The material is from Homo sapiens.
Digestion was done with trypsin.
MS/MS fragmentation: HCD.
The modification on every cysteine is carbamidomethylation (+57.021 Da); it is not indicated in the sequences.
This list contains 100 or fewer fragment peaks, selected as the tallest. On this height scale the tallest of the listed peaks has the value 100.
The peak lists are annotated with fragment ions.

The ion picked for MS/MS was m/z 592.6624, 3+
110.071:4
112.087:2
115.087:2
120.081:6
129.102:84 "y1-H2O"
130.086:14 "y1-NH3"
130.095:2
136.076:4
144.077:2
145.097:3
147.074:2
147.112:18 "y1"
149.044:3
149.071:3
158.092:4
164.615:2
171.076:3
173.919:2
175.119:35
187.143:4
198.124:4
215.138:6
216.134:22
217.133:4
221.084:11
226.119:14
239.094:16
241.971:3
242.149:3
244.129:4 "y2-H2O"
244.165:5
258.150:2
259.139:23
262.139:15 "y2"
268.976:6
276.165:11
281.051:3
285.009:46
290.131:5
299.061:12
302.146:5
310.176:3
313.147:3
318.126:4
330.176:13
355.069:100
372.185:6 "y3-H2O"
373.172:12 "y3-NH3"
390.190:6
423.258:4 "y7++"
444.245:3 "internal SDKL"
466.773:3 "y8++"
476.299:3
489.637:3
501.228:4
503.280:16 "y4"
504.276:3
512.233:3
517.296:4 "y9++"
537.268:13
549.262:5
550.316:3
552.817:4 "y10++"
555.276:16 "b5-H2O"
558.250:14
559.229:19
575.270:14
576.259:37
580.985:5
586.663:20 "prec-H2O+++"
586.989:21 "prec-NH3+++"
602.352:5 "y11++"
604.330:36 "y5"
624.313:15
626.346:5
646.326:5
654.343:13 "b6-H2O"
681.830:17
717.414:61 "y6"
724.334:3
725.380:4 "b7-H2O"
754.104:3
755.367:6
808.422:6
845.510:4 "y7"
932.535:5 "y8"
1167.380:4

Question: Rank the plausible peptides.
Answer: ESDKLVATSKITLQDK
P(correct): 0.99
Could also be: n/a